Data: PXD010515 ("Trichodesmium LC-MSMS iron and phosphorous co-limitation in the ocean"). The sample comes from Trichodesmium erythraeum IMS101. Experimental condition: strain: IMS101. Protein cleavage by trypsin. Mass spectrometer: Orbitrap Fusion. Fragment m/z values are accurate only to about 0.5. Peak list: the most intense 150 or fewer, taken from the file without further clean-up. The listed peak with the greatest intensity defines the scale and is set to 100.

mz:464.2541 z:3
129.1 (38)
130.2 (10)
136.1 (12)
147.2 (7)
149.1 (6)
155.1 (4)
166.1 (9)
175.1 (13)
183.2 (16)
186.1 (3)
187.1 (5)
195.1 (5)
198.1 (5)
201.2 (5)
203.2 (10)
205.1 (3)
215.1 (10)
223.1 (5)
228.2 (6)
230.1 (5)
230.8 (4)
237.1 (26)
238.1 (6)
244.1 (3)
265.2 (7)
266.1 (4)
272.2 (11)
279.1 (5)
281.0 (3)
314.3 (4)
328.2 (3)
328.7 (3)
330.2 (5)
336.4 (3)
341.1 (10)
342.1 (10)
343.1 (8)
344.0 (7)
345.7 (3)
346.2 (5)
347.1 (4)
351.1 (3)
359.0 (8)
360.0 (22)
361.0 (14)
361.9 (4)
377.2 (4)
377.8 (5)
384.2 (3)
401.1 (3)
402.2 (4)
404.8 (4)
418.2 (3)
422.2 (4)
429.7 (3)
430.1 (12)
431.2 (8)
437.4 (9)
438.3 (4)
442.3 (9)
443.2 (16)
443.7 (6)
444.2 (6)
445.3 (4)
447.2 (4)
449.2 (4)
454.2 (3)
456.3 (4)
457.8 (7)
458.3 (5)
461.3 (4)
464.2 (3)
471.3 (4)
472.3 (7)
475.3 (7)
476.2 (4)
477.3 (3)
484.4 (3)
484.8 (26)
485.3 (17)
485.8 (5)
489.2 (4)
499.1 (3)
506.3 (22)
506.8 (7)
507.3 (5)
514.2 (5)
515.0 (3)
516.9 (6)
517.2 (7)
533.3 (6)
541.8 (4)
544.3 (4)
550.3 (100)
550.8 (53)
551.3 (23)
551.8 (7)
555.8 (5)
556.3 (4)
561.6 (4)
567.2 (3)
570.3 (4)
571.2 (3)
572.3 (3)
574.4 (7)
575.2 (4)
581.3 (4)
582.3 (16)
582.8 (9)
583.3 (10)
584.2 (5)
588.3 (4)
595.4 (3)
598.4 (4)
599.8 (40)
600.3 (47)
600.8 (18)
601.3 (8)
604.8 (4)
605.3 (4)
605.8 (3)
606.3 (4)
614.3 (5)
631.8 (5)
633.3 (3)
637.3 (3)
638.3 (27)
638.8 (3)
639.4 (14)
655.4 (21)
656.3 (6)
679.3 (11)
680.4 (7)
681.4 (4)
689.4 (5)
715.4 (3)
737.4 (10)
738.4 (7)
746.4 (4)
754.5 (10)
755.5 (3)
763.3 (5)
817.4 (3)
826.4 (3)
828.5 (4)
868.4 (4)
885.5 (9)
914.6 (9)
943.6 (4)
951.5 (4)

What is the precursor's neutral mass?
Evaluating 3 × (m/z − 1.00728) gives 1389.740 Da.

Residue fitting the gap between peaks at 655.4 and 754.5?
The distance between the peaks is 99.1, which fits the residue mass of valine (V), 99.1.

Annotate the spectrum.
b11-H2O++ (599.8) | b4 (506.3) | y6 (655.4) | y8++ (443.2) | y10++ (582.3) | y1 (175.1) | y2 (272.2) | b3-H2O (341.1) | y7 (754.5) | y8 (885.5) | b3 (359.0) | y6 isotope (656.3) | b2 (228.2) | y5 (598.4) | y7 isotope (755.5) | b5 (637.3)

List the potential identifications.
KVMM(ox)MVGGLRPR
Posterior probability: 0.95
Alternative assignments: none close

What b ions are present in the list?
b2, b3, b4 and b5.

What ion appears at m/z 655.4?
The ion y6 gives the peak at m/z 655.4; it corresponds to the last 6 residues (GGLRPR), charge 1+.

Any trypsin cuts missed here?
1, namely after K1.

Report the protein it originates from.
Nitrogenase protein alpha chain (nifD, O84929), residues 352 to 363.